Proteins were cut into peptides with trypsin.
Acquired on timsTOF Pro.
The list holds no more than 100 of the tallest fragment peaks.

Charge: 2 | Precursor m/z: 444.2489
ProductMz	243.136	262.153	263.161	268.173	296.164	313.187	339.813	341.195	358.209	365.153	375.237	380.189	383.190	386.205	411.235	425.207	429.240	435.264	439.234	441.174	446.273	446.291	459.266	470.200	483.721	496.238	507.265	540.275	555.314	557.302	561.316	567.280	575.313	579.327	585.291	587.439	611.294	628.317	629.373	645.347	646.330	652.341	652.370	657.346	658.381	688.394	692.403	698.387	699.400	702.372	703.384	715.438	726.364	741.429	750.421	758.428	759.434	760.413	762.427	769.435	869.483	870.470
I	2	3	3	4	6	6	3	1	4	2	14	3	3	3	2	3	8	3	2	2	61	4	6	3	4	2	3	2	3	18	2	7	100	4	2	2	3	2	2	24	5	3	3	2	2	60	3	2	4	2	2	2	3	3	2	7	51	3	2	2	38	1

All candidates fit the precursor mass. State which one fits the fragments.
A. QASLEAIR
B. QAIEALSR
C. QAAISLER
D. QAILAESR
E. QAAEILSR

Result: B, QAIEALSR. The counts of b and y ions that match are 2 for A, 7 for B, 2 for C, 5 for D and 4 for E.

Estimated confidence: firm
Labelled peaks: {"int(IE)": 243.136, "y2": 262.153, "b3-NH3": 296.164, "b3": 313.187, "y3-NH3": 358.209, "y3": 375.237, "b4-NH3": 425.207, "y4-NH3": 429.240, "y4": 446.273, "b5-NH3": 496.238, "y5-H2O": 557.302, "y5": 575.313, "y6": 688.394, "y7-H2O": 741.429, "y7": 759.434}